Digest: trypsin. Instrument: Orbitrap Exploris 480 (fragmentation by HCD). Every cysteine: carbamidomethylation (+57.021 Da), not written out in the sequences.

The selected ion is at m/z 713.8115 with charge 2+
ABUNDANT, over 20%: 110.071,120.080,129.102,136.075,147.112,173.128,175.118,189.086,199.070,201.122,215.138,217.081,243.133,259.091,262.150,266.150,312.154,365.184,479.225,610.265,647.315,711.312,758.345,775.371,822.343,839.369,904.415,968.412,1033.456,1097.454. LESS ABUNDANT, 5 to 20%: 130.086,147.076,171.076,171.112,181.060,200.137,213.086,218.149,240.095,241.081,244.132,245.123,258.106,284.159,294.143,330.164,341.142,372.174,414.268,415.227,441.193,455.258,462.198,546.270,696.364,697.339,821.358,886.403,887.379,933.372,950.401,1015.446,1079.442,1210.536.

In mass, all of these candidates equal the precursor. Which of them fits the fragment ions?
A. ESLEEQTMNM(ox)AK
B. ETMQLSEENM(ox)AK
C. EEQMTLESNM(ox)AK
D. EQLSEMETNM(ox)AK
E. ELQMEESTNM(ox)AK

A
Tally of matched b and y ions: 12 for A, 4 for B, 5 for C, 5 for D and 5 for E.

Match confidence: almost certain
Marked peaks: {"y1": 147.112, "y2": 218.149, "y3": 365.184, "y4": 479.225, "y5": 610.265, "y6": 711.312, "y7": 839.369, "y8": 968.412, "y9": 1097.454, "y10": 1210.536, "b2": 217.081, "b3": 330.164, "y1-H2O": 129.102, "y1-NH3": 130.086, "y2-H2O": 200.137, "y2-NH3": 201.122, "y4-CH4SO": 415.227, "y4-NH3": 462.198, "y5-CH4SO": 546.270, "y6-CH4SO": 647.315, "y7-CH4SO": 775.371, "y7-H2O": 821.358, "y7-NH3": 822.343, "y8-CH4SO": 904.415, "y8-H2O": 950.401, "y9-CH4SO": 1033.456, "y9-H2O": 1079.442, "b2-H2O": 199.070, "b3-H2O": 312.154, "b4-H2O": 441.193, "a2": 189.086, "int. LE-CO": 215.138, "int. EQ-H2O": 240.095, "int. EE-H2O": 241.081, "int. LE": 243.133, "int. EQ": 258.106, "int. EE": 259.091, "int. LEE": 372.174}